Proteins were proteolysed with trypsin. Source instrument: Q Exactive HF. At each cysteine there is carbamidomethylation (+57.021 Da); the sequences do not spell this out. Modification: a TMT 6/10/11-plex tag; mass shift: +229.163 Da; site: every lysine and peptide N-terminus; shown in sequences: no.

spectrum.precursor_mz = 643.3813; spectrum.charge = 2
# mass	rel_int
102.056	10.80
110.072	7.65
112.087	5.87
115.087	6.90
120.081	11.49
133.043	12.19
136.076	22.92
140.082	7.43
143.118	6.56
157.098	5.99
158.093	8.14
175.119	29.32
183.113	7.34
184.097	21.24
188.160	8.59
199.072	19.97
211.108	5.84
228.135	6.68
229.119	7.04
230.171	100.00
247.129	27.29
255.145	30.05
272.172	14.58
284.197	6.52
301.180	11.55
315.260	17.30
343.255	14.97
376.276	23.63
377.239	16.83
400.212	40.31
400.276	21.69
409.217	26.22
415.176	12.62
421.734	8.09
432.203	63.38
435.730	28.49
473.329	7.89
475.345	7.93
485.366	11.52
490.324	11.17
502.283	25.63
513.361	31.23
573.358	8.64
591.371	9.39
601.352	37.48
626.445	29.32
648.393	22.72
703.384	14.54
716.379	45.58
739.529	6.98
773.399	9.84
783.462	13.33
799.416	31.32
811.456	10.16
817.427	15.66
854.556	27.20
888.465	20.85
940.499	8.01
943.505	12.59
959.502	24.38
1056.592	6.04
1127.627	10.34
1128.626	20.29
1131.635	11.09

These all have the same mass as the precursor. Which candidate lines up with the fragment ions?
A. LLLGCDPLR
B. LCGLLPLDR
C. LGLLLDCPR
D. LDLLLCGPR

C (LGLLLDCPR). Per candidate, the matched b and y ions number 4 for A, 4 for B, 11 for C and 4 for D.

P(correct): 0.99
Assignments: 112.087 (Imm-R-NH3) | 133.043 (Imm-C(cam)) | 158.093 (y1-NH3) | 175.119 (y1) | 230.171 (tag ion) | 255.145 (y2-NH3) | 272.172 (y2) | 284.197 (internal-GLL) | 315.260 (a1) | 343.255 (b1) | 400.276 (b2) | 415.176 (y3-NH3) | 432.203 (y3) | 485.366 (a3) | 513.361 (b3) | 626.445 (b4) | 739.529 (b5) | 773.399 (y6) | 854.556 (b6) | 943.505 (y8)